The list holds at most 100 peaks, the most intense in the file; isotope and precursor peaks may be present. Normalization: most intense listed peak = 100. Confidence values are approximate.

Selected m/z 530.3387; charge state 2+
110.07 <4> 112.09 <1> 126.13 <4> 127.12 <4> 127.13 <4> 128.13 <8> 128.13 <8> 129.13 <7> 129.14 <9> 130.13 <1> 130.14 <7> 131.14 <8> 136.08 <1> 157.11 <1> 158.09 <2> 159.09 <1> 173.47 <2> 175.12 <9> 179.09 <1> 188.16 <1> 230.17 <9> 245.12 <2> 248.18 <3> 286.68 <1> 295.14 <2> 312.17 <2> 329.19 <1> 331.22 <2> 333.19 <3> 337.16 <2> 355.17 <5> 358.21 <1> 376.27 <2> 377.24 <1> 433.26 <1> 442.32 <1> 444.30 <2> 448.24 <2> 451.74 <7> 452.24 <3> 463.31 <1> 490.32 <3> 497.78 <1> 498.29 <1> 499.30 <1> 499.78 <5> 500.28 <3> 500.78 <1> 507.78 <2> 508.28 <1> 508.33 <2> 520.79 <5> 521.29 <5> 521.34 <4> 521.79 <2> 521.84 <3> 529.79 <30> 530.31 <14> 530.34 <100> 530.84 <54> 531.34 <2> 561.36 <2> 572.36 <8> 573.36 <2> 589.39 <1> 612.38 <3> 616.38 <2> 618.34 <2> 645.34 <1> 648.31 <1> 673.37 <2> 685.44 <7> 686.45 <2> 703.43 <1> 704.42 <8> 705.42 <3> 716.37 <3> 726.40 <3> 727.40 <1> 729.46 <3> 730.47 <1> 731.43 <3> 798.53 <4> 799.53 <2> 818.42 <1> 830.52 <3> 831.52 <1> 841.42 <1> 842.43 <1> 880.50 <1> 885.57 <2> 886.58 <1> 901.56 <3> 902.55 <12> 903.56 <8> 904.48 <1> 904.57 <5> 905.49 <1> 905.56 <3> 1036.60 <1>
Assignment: (+229.16)-TIQILSR
ID confidence: 99%
Modified residues: a TMT 6/10/11-plex tag on the N-terminus
Precursor mass error: -2.1 ppm
Matched intensity: 58%
Species: Chaetomium thermophilum
Fragment matches: 112.09 = imm. R-17, 126.13 = reporter, 127.12 = reporter, 127.13 = reporter, 128.13 = reporter, 128.13 = reporter, 129.13 = reporter, 129.14 = reporter, 130.13 = reporter, 130.14 = reporter, 131.14 = reporter, 157.11 = y1-18, 158.09 = y1-17, 175.12 = y1, 230.17 = intact tag, 245.12 = y2-17, 331.22 = b1, 358.21 = y3-17, 444.30 = b2, 521.34 = parent-18^2+, 521.84 = parent-18^2+ isotope, 530.34 = parent^2+, 530.84 = parent^2+ isotope, 531.34 = parent^2+ 2nd isotope, 572.36 = b3, 573.36 = b3 isotope, 616.38 = y5, 685.44 = b4, 686.45 = b4 isotope, 729.46 = y6, 730.47 = y6 isotope, 798.53 = b5, 799.53 = b5 isotope

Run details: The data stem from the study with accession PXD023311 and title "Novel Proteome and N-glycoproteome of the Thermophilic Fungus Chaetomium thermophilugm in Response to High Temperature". This one is from Thermochaetoides thermophila. Sample conditions: strain: CGMCC 3.17990; material: mycelium; medium: CCM medium; time: 3 days growth; temperature: 30, 50 and 55 °C mixed in one TMT set; fraction: 13. The proteins were cleaved with trypsin. The mass spectrometer used was Q Exactive Plus, with HCD as the fragmentation method.